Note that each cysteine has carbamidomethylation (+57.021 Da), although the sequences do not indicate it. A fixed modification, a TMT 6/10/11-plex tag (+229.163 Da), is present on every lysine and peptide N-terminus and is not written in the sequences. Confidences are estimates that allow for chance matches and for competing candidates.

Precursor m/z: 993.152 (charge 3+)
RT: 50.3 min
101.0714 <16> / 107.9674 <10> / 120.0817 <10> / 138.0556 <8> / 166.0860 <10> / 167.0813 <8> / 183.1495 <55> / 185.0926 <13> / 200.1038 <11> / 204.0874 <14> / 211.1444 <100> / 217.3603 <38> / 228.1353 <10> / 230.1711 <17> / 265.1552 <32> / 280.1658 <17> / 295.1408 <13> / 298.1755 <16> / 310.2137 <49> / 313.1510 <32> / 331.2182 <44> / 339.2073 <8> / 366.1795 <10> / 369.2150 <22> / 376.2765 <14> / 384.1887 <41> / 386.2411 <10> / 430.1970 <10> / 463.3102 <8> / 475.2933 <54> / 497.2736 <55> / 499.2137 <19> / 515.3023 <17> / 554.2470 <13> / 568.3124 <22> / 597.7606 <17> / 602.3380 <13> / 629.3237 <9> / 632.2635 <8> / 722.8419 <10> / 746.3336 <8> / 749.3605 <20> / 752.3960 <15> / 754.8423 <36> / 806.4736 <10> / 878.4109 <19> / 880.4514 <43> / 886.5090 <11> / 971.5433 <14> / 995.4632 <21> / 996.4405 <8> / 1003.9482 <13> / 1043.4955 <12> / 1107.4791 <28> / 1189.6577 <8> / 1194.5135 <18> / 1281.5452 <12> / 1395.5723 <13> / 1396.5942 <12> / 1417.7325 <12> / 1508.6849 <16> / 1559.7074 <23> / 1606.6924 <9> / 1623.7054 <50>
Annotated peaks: [(101.0714, "Q immonium"), (120.0817, "F immonium"), (166.0860, "y1"), (230.1711, "tag ion"), (265.1552, "y2"), (280.1658, "int. PSL-H2O"), (295.1408, "int. PSQ-H2O"), (298.1755, "int. PSL"), (310.2137, "int. PLV"), (313.1510, "int. PSQ"), (331.2182, "b1"), (369.2150, "int. APSL"), (384.1887, "int. PSQA"), (475.2933, "y4"), (497.2736, "int. PSLAQ"), (515.3023, "b3"), (602.3380, "b4"), (749.3605, "b5"), (878.4109, "b6"), (971.5433, "y9"), (1107.4791, "b8"), (1194.5135, "b9"), (1281.5452, "b10"), (1395.5723, "b11"), (1508.6849, "b12"), (1559.7074, "b13-CH4SO"), (1606.6924, "b13-NH3"), (1623.7054, "b13")]
Top candidate: TPSSM(+15.99)ENDSSNLDPSQAPSLAQPLVF
Match confidence: firm
Formula: C124[13C]4H202N31[15N]O47S
Share of listed intensity explained: 52%
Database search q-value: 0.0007
Taxon: Rattus norvegicus
Neutral mass: 2976.434 Da
Cleavage: one end was not made by the enzyme

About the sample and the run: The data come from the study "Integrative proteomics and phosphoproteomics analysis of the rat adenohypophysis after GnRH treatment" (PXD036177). Species sampled: Rattus norvegicus. Sample details: material: adenohypophysis; multiplexed conditions: negative control and GnRH (gonadorelin) treated. Peptides were generated by digestion with trypsin. Acquisition: HCD on Q Exactive HF.